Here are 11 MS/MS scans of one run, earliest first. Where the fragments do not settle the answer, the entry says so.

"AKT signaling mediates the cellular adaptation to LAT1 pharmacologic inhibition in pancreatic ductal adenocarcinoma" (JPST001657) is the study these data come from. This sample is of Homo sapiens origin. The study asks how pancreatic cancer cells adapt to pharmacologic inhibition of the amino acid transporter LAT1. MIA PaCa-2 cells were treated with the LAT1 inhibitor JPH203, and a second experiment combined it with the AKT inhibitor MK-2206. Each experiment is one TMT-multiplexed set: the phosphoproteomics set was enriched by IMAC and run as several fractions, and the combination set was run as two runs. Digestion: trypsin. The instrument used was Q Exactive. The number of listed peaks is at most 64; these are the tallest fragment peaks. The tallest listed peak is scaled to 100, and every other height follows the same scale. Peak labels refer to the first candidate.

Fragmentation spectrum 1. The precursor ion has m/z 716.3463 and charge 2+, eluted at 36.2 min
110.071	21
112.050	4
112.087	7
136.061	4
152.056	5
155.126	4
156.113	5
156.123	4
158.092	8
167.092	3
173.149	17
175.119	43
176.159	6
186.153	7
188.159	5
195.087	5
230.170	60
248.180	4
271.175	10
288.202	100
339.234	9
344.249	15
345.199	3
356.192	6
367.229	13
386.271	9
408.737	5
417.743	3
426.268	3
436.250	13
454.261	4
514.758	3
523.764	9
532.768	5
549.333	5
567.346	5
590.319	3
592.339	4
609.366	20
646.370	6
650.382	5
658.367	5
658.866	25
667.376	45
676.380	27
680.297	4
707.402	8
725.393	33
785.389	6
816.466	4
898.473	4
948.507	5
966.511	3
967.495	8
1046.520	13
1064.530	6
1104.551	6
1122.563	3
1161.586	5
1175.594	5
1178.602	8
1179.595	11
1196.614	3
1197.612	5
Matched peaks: 175.119 (y1); 288.202 (y2); 785.389 (y7); 898.473 (y8); 367.229 (b1); 158.092 (y1-NH3); 271.175 (y2-NH3); 967.495 (y9-H3PO4); 436.250 (b2-H3PO4); 549.333 (b3-H3PO4); 650.382 (b4-H3PO4); 707.402 (b5-H3PO4); 1046.520 (b8-H3PO4); 523.764 (b8-H3PO4++); 339.234 (a1); 110.071 (imm H); 112.087 (imm R-NH3); 230.170 (intact tag)
Assignment: (tmt)-HS(ph)LTGHSDIR (prob. 80%); alternatively (tmt)-HSLT(ph)GHSDIR (prob. 5%)

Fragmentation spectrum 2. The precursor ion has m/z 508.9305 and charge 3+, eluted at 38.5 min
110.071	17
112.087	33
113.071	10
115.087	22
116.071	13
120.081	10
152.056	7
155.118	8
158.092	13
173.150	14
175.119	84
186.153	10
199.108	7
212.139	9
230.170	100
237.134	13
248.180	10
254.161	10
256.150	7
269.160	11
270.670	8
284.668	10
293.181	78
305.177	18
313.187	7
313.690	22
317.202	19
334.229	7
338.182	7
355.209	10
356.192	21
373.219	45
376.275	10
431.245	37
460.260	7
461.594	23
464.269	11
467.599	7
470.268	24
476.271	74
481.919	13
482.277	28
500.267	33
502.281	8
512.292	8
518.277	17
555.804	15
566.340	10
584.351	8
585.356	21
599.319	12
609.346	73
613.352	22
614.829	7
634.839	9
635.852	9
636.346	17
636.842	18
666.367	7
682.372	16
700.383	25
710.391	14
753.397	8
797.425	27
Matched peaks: 175.119 (y1); 373.219 (y3); 313.690 (y5++); 464.269 (y8++); 317.202 (b1); 431.245 (b2); 158.092 (y1-NH3); 355.209 (y3-H2O); 356.192 (y3-NH3); 512.292 (y4-NH3); 609.346 (y5-NH3); 305.177 (y5-NH3++); 710.391 (y6-NH3); 797.425 (y7-NH3); 555.804 (y10-H3PO4++); 500.267 (b3-H3PO4); 613.352 (b4-H3PO4); 700.383 (b5-H3PO4); 476.271 (parent-H3PO4+++); 199.108 (int(TP)); 254.161 (int(PR)); 112.087 (imm R-NH3); 230.170 (intact tag)
Assignment: (tmt)-SNS(ph)LSTPRPTR (prob. 70%); alternatively (tmt)-SNSLS(ph)TPRPTR (prob. 20%); alternatively (tmt)-SNSLST(ph)PRPTR (prob. 5%)

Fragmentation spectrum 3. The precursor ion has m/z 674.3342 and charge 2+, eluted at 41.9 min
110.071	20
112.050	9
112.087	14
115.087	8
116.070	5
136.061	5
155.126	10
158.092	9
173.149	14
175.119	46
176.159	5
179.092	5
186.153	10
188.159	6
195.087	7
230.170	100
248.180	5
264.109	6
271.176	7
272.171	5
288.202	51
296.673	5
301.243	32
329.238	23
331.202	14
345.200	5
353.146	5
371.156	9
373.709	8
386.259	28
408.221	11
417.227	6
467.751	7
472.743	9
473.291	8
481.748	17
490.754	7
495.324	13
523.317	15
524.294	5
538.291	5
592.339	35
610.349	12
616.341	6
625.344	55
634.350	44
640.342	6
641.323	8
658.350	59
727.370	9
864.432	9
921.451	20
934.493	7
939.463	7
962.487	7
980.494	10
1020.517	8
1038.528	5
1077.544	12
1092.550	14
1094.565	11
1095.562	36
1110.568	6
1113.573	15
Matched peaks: 175.119 (y1); 288.202 (y2); 658.350 (y6); 329.238 (b1); 386.259 (b2); 523.317 (b3); 158.092 (y1-NH3); 271.176 (y2-NH3); 640.342 (y6-H2O); 641.323 (y6-NH3); 727.370 (y7-H3PO4); 864.432 (y8-H3PO4); 921.451 (y9-H3PO4); 592.339 (b4-H3PO4); 345.200 (b5-H3PO4++); 373.709 (b6-H3PO4++); 417.227 (b7-H3PO4++); 962.487 (b8-H3PO4); 481.748 (b8-H3PO4++); 538.291 (b9-H3PO4++); 301.243 (a1); 495.324 (a3); 625.344 (parent-H3PO4++); 195.087 (int(GH)); 371.156 (int(PGSE)); 110.071 (imm H); 112.087 (imm R-NH3); 230.170 (intact tag)
Assignment: (tmt)-VGHS(ph)PGSELR (prob. 99%)

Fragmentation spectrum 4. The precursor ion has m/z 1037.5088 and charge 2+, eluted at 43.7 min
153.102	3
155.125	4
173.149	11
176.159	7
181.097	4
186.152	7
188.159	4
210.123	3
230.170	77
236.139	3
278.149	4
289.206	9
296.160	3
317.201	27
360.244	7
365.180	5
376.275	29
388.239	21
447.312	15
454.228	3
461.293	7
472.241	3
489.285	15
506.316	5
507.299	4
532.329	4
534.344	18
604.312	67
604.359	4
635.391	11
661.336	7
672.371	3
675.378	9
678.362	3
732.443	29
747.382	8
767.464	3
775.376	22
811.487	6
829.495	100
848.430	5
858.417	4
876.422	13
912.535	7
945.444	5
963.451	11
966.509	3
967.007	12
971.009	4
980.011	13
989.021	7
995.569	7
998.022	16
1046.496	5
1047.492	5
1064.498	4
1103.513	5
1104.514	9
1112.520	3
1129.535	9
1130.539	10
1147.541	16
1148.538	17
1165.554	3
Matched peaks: 376.275 (y1); 447.312 (y2); 534.344 (y3); 635.391 (y4); 732.443 (y5); 829.495 (y6); 317.201 (b1); 388.239 (b2); 489.285 (b3); 604.312 (b4); 661.336 (b5); 775.376 (b6); 876.422 (b7); 963.451 (b8); 1064.498 (b9); 811.487 (y6-H2O); 912.535 (y7-H3PO4); 507.299 (y8-H3PO4++); 858.417 (b7-H2O); 945.444 (b8-H2O); 1046.496 (b9-H2O); 1147.541 (b10-H3PO4); 289.206 (a1); 360.244 (a2); 461.293 (a3); 747.382 (a6); 848.430 (a7); 278.149 (int(PPT-H2O)); 296.160 (int(PPT)); 454.228 (int(PPTSA)); 230.170 (intact tag); 1047.492 (b9-H2O 13C); 1148.538 (b10-H3PO4 13C)
Assignment: (tmt)-SATDGNTSTT(ph)PPTSAK(tmt) (prob. 98%)

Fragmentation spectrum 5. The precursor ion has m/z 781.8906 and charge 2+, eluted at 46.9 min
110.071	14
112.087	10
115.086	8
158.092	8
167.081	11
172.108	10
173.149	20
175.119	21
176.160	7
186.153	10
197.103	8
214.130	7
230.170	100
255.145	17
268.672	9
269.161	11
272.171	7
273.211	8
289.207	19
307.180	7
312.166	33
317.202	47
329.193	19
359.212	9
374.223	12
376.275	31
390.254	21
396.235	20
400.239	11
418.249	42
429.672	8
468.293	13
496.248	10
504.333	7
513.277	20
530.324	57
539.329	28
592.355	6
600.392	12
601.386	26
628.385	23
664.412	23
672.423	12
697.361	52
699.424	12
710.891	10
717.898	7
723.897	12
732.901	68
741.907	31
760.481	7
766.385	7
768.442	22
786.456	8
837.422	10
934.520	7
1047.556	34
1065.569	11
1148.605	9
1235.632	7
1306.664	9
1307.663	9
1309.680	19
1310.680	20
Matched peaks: 175.119 (y1); 329.193 (y3); 513.277 (y5); 697.361 (y7); 317.202 (b1); 418.249 (b2); 628.385 (b4); 699.424 (b5); 158.092 (y1-NH3); 214.130 (y2-H2O); 312.166 (y3-NH3); 496.248 (y5-NH3); 766.385 (y8-H3PO4); 837.422 (y9-H3PO4); 1047.556 (y11-H3PO4); 1148.605 (y12-H3PO4); 400.239 (b2-H2O); 768.442 (b6-H3PO4); 289.207 (a1); 390.254 (a2); 600.392 (a4); 732.901 (parent-H3PO4++); 112.087 (imm R-NH3); 230.170 (intact tag)
Assignment: (tmt)-STPLAS(ph)PSPSPGR (prob. 90%); alternatively (tmt)-STPLASPS(ph)PSPGR (prob. 5%)

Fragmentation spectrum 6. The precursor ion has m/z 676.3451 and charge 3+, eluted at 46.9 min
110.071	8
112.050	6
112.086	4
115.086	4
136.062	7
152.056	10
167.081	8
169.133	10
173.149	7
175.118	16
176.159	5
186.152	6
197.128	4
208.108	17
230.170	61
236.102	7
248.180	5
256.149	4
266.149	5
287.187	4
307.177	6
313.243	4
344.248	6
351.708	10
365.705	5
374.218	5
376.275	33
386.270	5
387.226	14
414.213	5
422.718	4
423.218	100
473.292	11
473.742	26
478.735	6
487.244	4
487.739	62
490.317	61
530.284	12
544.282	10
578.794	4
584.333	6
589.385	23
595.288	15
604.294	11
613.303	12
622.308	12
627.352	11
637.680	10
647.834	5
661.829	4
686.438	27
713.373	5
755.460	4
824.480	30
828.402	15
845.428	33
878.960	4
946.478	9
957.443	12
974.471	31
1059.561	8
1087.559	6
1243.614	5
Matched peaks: 376.275 (y1); 490.317 (y2); 589.385 (y3); 686.438 (y4); 386.270 (b1); 365.705 (b4++); 845.428 (b5); 423.218 (b5++); 974.471 (b6); 487.739 (b6++); 1087.559 (b7); 544.282 (b7++); 473.292 (y2-NH3); 755.460 (y5-H2O); 584.333 (b3-NH3); 713.373 (b4-NH3); 828.402 (b5-NH3); 414.213 (b5-H2O++); 957.443 (b6-NH3); 478.735 (b6-H2O++); 578.794 (b8-H3PO4++); 1243.614 (b9-H3PO4); 622.308 (b9-H3PO4++); 946.478 (a6); 1059.561 (a7); 169.133 (int(PV-CO)); 197.128 (int(PV)); 112.086 (imm R-NH3); 230.170 (intact tag)
Assignment: (tmt)-RSQEDEIS(ph)SPVNK(tmt) (prob. 60%); alternatively (tmt)-RSQEDEISS(ph)PVNK(tmt) (prob. 40%)

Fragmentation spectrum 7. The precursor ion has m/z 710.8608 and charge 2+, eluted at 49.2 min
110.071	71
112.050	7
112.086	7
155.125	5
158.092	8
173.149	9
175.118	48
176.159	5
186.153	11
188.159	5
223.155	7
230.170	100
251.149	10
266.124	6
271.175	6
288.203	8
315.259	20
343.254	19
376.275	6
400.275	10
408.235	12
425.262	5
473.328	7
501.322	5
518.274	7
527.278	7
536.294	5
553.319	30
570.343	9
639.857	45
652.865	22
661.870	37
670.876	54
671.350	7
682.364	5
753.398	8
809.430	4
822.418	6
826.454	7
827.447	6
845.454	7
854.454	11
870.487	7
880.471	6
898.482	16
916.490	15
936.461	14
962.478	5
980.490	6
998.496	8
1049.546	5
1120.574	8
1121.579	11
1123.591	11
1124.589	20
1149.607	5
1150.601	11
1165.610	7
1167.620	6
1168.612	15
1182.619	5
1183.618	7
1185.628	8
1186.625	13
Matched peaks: 175.118 (y1); 288.203 (y2); 425.262 (y3); 553.319 (y5); 682.364 (y6); 753.398 (y7); 343.254 (b1); 400.275 (b2); 501.322 (b3); 158.092 (y1-NH3); 271.175 (y2-NH3); 408.235 (y3-NH3); 536.294 (y5-NH3); 822.418 (y8-H3PO4); 980.490 (y10-H3PO4); 570.343 (b4-H3PO4); 827.447 (b7-H3PO4); 898.482 (b8-H3PO4); 518.274 (b9-H3PO4++); 315.259 (a1); 473.328 (a3); 661.870 (parent-H3PO4++); 223.155 (int(HL-CO)); 251.149 (int(HL)); 266.124 (int(GAH)); 110.071 (imm H); 112.086 (imm R-NH3); 230.170 (intact tag)
Assignment: (tmt)-LGTS(ph)AEGAHLR (prob. 99%)

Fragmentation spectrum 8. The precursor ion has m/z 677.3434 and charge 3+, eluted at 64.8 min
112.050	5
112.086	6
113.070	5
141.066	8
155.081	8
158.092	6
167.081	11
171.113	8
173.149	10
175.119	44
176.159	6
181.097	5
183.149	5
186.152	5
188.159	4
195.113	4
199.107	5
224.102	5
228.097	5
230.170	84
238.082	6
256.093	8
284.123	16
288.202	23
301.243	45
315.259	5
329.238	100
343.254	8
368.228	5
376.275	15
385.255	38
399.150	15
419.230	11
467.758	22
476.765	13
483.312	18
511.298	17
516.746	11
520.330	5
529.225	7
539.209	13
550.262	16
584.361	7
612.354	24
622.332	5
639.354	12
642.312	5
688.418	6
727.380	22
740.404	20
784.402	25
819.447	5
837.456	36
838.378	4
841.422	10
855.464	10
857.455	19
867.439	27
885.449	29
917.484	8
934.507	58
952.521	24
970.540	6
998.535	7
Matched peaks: 175.119 (y1); 288.202 (y2); 385.255 (y3); 838.378 (y7); 516.746 (y9++); 329.238 (b1); 483.312 (b3); 612.354 (b4); 727.380 (b5); 784.402 (b6); 885.449 (b7); 998.535 (b8); 158.092 (y1-NH3); 368.228 (y3-NH3); 511.298 (y5-H3PO4); 639.354 (y6-H3PO4); 740.404 (y7-H3PO4); 837.456 (y8-H3PO4); 419.230 (y8-H3PO4++); 934.507 (y9-H3PO4); 467.758 (y9-H3PO4++); 867.439 (b7-H2O); 301.243 (a1); 584.361 (a4); 857.455 (a7); 970.540 (a8); 155.081 (int(PG)); 171.113 (int(PT-CO)); 181.097 (int(PT-H2O)); 195.113 (int(PP)); 199.107 (int(PT)); 284.123 (int(PGE)); 399.150 (int(PGED)); 112.086 (imm R-NH3); 230.170 (intact tag)
Assignment: (tmt)-VPGEDGTLPPTQGS(ph)PLR (prob. 99%)

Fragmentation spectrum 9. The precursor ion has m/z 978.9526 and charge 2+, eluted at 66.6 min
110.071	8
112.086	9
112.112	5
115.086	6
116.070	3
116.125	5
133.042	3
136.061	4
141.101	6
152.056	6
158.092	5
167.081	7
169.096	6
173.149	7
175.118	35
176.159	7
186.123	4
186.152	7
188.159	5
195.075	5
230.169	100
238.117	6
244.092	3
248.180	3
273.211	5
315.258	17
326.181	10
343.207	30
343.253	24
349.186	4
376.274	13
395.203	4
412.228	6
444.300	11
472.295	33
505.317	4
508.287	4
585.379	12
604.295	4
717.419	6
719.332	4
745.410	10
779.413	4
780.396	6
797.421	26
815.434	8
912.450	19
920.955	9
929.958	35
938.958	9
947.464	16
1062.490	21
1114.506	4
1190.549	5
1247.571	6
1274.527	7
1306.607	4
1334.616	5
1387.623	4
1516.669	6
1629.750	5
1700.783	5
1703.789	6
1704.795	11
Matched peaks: 175.118 (y1); 343.207 (y3); 343.253 (b1); 472.295 (b2); 585.379 (b3); 745.410 (b4); 947.464 (b6); 1062.490 (b7); 1190.549 (b8); 1247.571 (b9); 1334.616 (b10); 158.092 (y1-NH3); 326.181 (y3-NH3); 412.228 (y4-H3PO4); 797.421 (y8-H3PO4); 912.450 (y9-H3PO4); 1114.506 (y11-H3PO4); 1274.527 (y12-H3PO4); 1387.623 (y13-H3PO4); 1516.669 (y14-H3PO4); 315.258 (a1); 444.300 (a2); 1306.607 (a10); 929.958 (parent-H3PO4++); 141.101 (int(PA-CO)); 169.096 (int(PA)); 244.092 (int(DQ)); 112.086 (imm R-NH3); 133.042 (imm C(cam)); 230.169 (intact tag)
Assignment: (tmt)-LELC(cam)SDDQGSLS(ph)PAR (prob. 98%)

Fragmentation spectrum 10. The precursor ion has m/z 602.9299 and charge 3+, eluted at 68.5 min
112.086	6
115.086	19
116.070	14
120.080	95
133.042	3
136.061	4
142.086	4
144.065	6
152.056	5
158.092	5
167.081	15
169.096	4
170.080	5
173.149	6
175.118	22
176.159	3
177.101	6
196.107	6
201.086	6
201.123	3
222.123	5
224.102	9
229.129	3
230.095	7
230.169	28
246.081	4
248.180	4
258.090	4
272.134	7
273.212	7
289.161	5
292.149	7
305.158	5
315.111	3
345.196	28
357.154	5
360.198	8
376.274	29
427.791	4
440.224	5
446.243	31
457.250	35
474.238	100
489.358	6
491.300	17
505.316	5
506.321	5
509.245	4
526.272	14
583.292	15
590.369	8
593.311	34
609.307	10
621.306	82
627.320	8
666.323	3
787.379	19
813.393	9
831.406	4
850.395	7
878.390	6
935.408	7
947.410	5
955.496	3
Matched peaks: 175.118 (y1); 289.161 (y2); 360.198 (y3); 457.250 (y4); 229.129 (y4++); 345.196 (b1); 474.238 (b2); 621.306 (b3); 878.390 (b5); 935.408 (b6); 158.092 (y1-NH3); 272.134 (y2-NH3); 440.224 (y4-NH3); 526.272 (y5-H3PO4); 627.320 (y6-H3PO4); 831.406 (y8-H3PO4); 446.243 (a2); 593.311 (a3); 850.395 (a5); 169.096 (int(PA)); 230.095 (int(PC(cam)-CO)); 258.090 (int(PC(cam))); 315.111 (int(PC(cam)G)); 112.086 (imm R-NH3); 120.080 (imm F); 133.042 (imm C(cam)); 230.169 (intact tag)
Assignment: (tmt)-DEFPC(cam)GFTS(ph)PANR (prob. 95%)

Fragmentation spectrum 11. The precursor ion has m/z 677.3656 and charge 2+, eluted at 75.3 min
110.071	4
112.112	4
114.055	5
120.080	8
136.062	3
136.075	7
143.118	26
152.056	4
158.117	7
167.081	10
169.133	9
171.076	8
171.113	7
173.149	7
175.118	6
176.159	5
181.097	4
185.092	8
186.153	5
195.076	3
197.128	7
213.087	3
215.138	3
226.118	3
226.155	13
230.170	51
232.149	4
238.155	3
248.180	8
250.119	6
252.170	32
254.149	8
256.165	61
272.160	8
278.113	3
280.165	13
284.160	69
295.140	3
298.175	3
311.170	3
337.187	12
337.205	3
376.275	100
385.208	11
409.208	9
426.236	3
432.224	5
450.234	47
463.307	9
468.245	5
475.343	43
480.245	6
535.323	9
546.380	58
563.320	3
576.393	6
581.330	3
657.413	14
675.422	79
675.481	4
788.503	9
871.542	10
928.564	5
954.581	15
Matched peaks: 376.275 (y1); 475.343 (y2); 546.380 (y3); 675.422 (y4); 788.503 (y5); 114.055 (b1); 171.076 (b2); 284.160 (b3); 385.208 (b4); 657.413 (y4-H2O); 871.542 (y6-H3PO4); 468.245 (b5-H3PO4); 581.330 (b6-H3PO4); 256.165 (a3); 143.118 (int(GI-CO)); 171.113 (int(GI)); 197.128 (int(IT-H2O)); 215.138 (int(IT)); 254.149 (int(GIT-H2O)); 272.160 (int(GIT)); 230.170 (intact tag)
Assignment: (ac)-AGITT(ph)IEAVK(tmt) (prob. 98%)